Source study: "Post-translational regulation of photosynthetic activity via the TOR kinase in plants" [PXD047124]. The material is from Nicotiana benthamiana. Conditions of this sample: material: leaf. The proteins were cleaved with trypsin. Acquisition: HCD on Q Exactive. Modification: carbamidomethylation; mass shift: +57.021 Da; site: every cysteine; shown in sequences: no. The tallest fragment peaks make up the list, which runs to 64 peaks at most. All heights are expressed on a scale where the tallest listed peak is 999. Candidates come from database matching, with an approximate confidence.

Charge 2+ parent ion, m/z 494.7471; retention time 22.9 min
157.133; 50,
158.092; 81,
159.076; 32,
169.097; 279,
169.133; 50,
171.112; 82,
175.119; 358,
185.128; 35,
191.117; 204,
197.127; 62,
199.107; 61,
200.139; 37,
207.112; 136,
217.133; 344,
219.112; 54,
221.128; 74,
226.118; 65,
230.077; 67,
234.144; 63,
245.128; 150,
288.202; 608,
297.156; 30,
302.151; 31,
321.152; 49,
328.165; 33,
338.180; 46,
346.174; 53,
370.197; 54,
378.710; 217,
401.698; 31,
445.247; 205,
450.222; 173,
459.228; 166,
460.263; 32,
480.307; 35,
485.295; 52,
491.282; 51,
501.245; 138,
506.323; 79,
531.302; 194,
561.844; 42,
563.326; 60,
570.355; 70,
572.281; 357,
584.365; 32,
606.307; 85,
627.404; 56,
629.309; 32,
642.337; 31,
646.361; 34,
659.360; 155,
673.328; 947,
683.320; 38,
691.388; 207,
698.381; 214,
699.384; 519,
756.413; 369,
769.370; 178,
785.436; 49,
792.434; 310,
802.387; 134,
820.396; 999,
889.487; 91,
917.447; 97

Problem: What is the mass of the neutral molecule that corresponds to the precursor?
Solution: Result 987.480 Da; calc: (m/z − 1.00728) × 2.

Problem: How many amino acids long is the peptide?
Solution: Its length is 8 residues.

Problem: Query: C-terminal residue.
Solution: Residue: arginine (R).

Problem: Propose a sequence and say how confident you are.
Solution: APFTAYYR [confident]

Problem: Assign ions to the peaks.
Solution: 158.09: y1-NH3, 169.10: b2, 175.12: y1, 217.13: int(PF-CO), 245.13: int(PF), 321.15: y2-NH3, 328.17: y5-H2O^2, 338.18: y2, 346.17: int(PFT), 401.70: y6-H2O^2, 450.22: y7-H2O^2, 459.23: y7^2, 501.25: y3, 572.28: y4, 673.33: y5, 802.39: y6-H2O, 820.40: y6, 917.45: y7

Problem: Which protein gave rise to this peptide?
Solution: Xyloglucan endotransglucosylase/hydrolase (LOC104214843, A0A1U7VKJ6, Nicotiana sylvestris), residues 210 to 217 (other genes whose proteins hold it: 10).

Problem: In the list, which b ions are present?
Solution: b2.